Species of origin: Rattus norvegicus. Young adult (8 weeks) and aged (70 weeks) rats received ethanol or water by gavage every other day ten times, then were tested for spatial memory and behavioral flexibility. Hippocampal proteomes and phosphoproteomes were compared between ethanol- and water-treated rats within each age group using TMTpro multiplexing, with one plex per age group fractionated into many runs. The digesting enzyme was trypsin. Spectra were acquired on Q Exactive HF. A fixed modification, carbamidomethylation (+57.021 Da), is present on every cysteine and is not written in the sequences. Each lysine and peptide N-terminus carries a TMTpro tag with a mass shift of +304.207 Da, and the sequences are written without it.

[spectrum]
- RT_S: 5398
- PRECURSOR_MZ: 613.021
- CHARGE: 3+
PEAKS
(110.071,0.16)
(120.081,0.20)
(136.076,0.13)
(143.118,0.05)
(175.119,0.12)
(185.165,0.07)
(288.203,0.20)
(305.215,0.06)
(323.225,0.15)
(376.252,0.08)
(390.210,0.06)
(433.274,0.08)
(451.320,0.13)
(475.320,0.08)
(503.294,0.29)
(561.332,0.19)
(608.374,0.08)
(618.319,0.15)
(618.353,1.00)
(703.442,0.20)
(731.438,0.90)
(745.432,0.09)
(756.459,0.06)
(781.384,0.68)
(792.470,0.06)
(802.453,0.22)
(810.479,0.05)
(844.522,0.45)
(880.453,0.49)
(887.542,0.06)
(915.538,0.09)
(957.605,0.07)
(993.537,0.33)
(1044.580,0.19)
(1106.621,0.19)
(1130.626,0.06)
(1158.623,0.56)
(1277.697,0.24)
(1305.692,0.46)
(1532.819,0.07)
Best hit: GAQGILLVYDITNR, near certain
Mods: only the fixed ones | Calculated mass: 1836.0430 Da | Protein's organism: Rattus norvegicus
Matched peaks: {"175.119": "y1 +R", "390.210": "y3 +TN", "503.294": "y4 +I", "618.319": "y5 +D", "781.384": "y6 +Y", "880.453": "y7 +V", "993.537": "y8 +L", "1106.621": "y9 +L", "433.274": "b2 +GA", "561.332": "b3 +Q", "618.353": "b4 +G", "731.438": "b5 +I", "844.522": "b6 +L", "957.605": "b7 +L", "703.442": "a5", "136.076": "imm Y", "305.215": "tag ion"}